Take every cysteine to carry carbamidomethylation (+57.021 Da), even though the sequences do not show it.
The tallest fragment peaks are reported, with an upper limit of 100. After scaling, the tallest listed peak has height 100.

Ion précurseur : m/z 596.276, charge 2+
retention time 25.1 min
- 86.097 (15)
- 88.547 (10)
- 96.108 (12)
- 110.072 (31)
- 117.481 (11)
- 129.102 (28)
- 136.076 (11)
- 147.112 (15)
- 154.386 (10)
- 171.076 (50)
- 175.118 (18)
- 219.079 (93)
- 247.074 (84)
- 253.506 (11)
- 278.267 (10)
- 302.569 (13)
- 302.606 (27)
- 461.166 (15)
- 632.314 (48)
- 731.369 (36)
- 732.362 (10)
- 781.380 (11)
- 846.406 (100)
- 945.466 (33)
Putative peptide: DMVDVTNNQR (prob. 99%)
Modified residues: none | Chemical formula: C46H78N16O19S | Matched intensity: 61% | Taxon: Aspergillus brasiliensis | Observed mass: 1190.537 Da
Explained peaks: y1 at 175.12, a2 at 219.08, b2 at 247.07, b4 at 461.17, y5 at 632.31, y6 at 731.37, y7 at 846.41, y8 at 945.47

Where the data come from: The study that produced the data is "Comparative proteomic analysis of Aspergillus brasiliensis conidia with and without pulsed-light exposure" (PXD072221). Organism of origin: Aspergillus brasiliensis CBS 101740. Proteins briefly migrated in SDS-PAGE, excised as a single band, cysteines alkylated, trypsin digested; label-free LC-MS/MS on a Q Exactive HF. The proteins underwent trypsin digestion. Measurements were performed with Q Exactive HF as the instrument.